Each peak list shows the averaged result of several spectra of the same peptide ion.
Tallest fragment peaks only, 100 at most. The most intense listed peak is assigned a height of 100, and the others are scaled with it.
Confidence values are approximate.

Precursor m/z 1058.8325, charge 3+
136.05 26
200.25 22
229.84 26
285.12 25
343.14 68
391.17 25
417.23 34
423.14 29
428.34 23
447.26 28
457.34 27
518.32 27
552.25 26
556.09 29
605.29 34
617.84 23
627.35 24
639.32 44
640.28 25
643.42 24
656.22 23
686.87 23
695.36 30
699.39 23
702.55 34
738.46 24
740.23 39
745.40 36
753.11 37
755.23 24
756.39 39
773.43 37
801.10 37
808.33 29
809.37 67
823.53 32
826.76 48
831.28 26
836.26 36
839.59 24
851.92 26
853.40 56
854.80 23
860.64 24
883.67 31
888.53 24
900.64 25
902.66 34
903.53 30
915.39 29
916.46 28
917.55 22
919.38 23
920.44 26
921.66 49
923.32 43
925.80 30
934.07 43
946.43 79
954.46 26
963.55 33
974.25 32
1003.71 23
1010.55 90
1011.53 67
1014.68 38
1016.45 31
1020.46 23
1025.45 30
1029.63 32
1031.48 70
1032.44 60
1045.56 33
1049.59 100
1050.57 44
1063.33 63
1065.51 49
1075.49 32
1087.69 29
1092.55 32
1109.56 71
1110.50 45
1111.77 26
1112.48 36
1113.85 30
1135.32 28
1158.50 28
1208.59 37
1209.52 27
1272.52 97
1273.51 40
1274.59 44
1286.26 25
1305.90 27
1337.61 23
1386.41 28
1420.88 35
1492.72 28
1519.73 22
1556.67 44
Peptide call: QSDNQTVYIPMN[Deamidated]IIGNLYVSNGM[Oxidation]SAGNTR
Match probability: 75%
Alternatives: QSDNQTVYIPMNIIGN[Deamidated]LYVSNGM[Oxidation]SAGNTR - 10%; something else - 15%
Positional isomers that this scan does not fully resolve.
Peak annotations, assuming the first: immonium Y = 136.05; y4+ = 447.26; y5+ = 518.32; y6+ = 605.29; b6-H2O+ = 656.22; b7-H2O+ = 755.23; b7+ = 773.43; b14-H2O++ = 801.10; y8+ = 809.37; b8-NH3+ = 919.38; y9+ = 923.32; y10+ = 1010.55; y10+ isotope = 1011.53; b9+ = 1049.59; b9+ isotope = 1050.57; y20++ = 1063.33; y11+ = 1109.56; y11+ isotope = 1110.50; y12+ = 1272.52; y12+ isotope = 1273.51; y15+ = 1556.67

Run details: Source species: Escherichia coli. MS2 fragmentation method: HCD. Fragment m/z values are accurate only to about 0.5.